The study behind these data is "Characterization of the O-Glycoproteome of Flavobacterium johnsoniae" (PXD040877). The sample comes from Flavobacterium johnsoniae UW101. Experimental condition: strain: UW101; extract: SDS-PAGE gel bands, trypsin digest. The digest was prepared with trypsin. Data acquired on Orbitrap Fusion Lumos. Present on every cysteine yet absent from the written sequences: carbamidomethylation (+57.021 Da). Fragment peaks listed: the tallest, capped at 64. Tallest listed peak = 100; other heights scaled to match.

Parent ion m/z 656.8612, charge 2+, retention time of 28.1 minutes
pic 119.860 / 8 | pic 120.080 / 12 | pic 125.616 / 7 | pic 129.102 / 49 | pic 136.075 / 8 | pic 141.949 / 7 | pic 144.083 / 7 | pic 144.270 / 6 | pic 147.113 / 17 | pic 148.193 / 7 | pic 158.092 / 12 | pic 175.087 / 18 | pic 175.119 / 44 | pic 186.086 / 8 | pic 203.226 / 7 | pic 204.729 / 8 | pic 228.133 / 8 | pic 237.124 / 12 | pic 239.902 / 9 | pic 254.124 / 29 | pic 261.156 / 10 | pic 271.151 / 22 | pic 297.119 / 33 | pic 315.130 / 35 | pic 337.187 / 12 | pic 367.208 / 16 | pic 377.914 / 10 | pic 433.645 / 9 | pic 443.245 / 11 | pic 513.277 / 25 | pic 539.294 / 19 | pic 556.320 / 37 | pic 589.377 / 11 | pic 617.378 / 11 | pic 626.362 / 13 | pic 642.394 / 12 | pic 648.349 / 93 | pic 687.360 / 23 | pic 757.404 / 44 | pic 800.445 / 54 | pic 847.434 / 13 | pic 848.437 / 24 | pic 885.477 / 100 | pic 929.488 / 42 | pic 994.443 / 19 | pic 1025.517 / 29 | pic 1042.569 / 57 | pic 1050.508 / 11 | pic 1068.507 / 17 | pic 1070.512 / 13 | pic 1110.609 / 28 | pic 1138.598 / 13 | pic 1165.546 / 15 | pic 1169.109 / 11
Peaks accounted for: 648.349 prec-NH3 2+; 1042.569 y10; 800.445 y8; 175.119 y1; 757.404 b6; 929.488 y9; 556.320 y6; 1025.517 b10; 254.124 b2-NH3; 1110.609 a11; 513.277 b4; 687.360 y7; 271.151 b2; 539.294 y6-NH3; 367.208 b3-NH3; 1138.598 b11; 626.362 b5; 158.092 y1-NH3; 228.133 GGL internal
Ranking:
1. NRIEIMPGGGLR (prob. 99%)
Calculated monoisotopic mass: 1311.7081 Da | Mass error: -0.2 ppm | Bond coverage: 7 of 11 | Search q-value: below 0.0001 | Order not fixed by the main ion series: N1-R2, P7-G10